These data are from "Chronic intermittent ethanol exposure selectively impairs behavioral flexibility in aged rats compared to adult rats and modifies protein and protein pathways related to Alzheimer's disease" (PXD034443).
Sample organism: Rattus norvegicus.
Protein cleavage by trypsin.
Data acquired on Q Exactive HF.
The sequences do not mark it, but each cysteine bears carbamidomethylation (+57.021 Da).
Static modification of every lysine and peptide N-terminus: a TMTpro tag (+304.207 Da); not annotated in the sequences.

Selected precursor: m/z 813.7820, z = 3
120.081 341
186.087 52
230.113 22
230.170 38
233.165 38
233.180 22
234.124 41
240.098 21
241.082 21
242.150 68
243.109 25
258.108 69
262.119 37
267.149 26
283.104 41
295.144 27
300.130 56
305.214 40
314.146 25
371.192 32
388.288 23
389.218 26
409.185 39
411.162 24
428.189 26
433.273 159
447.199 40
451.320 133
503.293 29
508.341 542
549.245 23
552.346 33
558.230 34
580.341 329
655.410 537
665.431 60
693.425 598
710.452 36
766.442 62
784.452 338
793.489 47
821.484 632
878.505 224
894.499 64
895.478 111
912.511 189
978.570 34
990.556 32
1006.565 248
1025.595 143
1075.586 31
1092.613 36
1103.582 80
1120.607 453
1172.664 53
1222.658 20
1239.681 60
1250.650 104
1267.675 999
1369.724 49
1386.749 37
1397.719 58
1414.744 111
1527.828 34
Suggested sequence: QFLQGQNFFLQEFGK - 99%
Chemical formula: C103[13C]14H173N23[15N]4O29
Monoisotopic mass: 2438.3244 Da
Precursor mass error: -0.1 ppm
Bonds covered: 14 of 14
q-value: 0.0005
Protein match: Alpha-mannosidase 2C1 (Man2c1, P21139)
Protein's organism: Rattus norvegicus
Neutral mass: 2438.324 Da
Residues whose order the peaks leave open: none
Annotated peaks: 1267.68: b8, 821.48: b4, 693.43: b3, 508.34: y2, 655.41: y3, 1120.61: b7, 120.08: immonium F, 784.45: y4, 580.34: b2, 1006.57: b6, 878.51: b5, 912.51: y5, 433.27: b1, 1025.60: y6, 451.32: y1, 895.48: y5-NH3, 1414.74: b9, 1250.65: b8-NH3, 1103.58: b7-NH3, 258.11: internal-QE, 242.15: internal-LQ, 894.50: y5-H2O, 766.44: y4-H2O, 665.43: a3, 1239.68: a8, 1397.72: b9-NH3, 300.13: internal-GQN, 1172.66: y7, 186.09: internal-QG, 793.49: a4, 234.12: internal-NF-CO, 447.20: internal-GQNF, 305.21: whole tag, 409.19: internal-NFF, 1386.75: a9, 262.12: internal-NF, 1092.61: a7, 1527.83: b10, 978.57: a6, 552.35: a2, 371.19: internal-LQE, 295.14: internal-FF, 428.19: internal-QGQN, 267.15: internal-FF-CO, 389.22: internal-FLQ, 314.15: internal-QGQ, 243.11: internal-QN, 230.11: internal-QE-CO, 240.10: internal-QE-H2O